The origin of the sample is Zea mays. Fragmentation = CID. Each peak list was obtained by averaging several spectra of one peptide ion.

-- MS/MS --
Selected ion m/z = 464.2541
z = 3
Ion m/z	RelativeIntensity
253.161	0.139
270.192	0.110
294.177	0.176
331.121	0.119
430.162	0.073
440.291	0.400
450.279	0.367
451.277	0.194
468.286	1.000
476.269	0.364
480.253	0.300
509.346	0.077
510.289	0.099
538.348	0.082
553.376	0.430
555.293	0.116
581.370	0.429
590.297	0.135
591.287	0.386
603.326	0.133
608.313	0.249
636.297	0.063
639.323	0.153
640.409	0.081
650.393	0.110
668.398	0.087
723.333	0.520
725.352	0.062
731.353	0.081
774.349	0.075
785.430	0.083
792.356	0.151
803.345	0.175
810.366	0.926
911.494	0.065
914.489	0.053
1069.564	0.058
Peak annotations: 294.177 y2 +FK | 480.253 y3 +W | 608.313 y4 +Q | 723.333 y5 +D | 810.366 y6 +S | 639.323 y10++ | 270.192 b2 +IR | 468.286 b4 +PT | 581.370 b5 +L | 668.398 b6 +S | 911.494 b8 +DQ | 590.297 y4-H2O | 591.287 y4-NH3 | 792.356 y6-H2O | 253.161 b2-NH3 | 450.279 b4-H2O | 650.393 b6-H2O | 440.291 a4 | 553.376 a5 | 640.409 a6 | 331.121 internal SDQ | 430.162 internal DQW | 451.277 b4-H2O isotope
Candidate: IRPTLSDQWFK
Match confidence: near certain
Other contenders: none found
Modified residues: none; Chemical formula: C65H99N17O17; Monoisotopic mass: 1389.7405 Da; Matched intensity: 81%; Order taken from the database: P3-T4, F10-K11